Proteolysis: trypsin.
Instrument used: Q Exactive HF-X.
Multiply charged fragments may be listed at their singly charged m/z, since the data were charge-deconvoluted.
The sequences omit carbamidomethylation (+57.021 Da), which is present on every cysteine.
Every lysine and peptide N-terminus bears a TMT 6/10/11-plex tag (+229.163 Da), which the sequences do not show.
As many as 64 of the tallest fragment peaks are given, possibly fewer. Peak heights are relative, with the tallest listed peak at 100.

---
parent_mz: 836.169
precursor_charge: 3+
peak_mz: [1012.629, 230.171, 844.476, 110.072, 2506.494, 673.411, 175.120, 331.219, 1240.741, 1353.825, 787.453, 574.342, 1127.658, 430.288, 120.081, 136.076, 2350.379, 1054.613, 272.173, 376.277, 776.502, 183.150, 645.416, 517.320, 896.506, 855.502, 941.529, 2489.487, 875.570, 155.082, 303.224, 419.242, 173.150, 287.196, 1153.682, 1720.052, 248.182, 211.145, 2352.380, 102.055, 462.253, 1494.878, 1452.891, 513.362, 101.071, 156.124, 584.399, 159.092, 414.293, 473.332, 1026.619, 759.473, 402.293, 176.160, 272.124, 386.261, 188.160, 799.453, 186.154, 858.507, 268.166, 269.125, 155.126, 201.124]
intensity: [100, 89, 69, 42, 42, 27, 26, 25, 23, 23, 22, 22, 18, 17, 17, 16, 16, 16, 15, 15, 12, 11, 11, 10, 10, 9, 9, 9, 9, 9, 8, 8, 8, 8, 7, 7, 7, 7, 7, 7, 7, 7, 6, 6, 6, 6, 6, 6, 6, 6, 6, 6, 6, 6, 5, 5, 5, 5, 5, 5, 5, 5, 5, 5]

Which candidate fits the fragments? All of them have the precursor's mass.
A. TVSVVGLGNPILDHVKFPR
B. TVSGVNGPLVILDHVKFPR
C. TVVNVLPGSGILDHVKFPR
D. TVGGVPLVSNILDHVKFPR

B: TVSGVNGPLVILDHVKFPR. The matched b and y ions number 14 for A, 22 for B, 13 for C and 13 for D.

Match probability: 0.99
Assigned peaks: 110.07 (imm(H)) | 120.08 (imm(F)) | 155.08 (internal-GP) | 175.12 (y1) | 183.15 (internal-PL-CO) | 211.15 (internal-PL) | 230.17 (intact tag) | 268.17 (internal-GPL) | 269.13 (internal-NGP) | 272.17 (y2) | 303.22 (a1) | 331.22 (b1) | 402.29 (a2) | 419.24 (y3) | 430.29 (b2) | 517.32 (b3) | 574.34 (b4) | 645.42 (a5) | 673.41 (b5) | 759.47 (y4-NH3) | 776.50 (y4) | 787.45 (b6) | 844.48 (b7) | 875.57 (y5) | 941.53 (b8) | 1012.63 (y6) | 1026.62 (a9) | 1054.61 (b9) | 1127.66 (y7) | 1153.68 (b10) | 1240.74 (y8) | 1353.83 (y9) | 1452.89 (y10) | 1494.88 (b13) | 1720.05 (y13) | 2506.49 (p)